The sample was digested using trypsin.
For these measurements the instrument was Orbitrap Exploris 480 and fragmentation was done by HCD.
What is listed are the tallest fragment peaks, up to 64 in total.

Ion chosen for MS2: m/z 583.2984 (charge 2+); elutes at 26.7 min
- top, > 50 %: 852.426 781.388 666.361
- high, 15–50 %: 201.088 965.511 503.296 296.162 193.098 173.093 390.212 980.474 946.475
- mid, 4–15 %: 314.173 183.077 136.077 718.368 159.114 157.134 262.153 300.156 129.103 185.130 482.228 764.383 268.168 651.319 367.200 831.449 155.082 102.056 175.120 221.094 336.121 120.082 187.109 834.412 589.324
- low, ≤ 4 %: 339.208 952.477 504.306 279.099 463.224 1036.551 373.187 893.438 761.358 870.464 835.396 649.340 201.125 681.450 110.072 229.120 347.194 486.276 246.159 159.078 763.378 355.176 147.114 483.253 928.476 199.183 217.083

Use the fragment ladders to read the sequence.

At charge 2+, a precursor m/z of 583.2984 gives a neutral mass of 1164.582 Da.

From a start of water plus a proton (19.018), the y ions read from the C-terminal end:
y1 175.120: +156.102 = R
y2 262.153: +87.033 = S
y3 390.212: +128.059 = Q
y4 503.296: +113.084 = L/I
y5 666.361: +163.065 = Y
y6 781.388: +115.027 = D
y7 852.426: +71.038 = A
y8 965.511: +113.085 = L/I
y9 1036.551: +71.040 = A
From the last y ion to the intact peptide (MH+): 129.04 = E

b series, read from the N-terminus, beginning at a proton (1.007):
b2 201.088: +200.081 = possibly A + E, or C + P
b3 314.173: +113.085 = L/I

This spectrum was matched to EALADYLQSR, which has a computed mass of 1164.578 Da. The masses do not tell L from I, so that choice is not read from the ladders.

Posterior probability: 0.99
Marked peaks: 175.120 y1; 262.153 y2; 390.212 y3; 503.296 y4; 666.361 y5; 781.388 y6; 852.426 y7; 965.511 y8; 1036.551 y9; 201.088 b2; 314.173 b3; 373.187 y3-NH3; 649.340 y5-NH3; 763.378 y6-H2O; 834.412 y7-H2O; 835.396 y7-NH3; 183.077 b2-H2O; 296.162 b3-H2O; 367.200 b4-H2O; 482.228 b5-H2O; 102.056 a1; 173.093 a2; 157.134 int AL-CO; 185.130 int AL; 279.099 int DY; 300.156 int LAD; 463.224 int LADY; 136.077 imm(Y)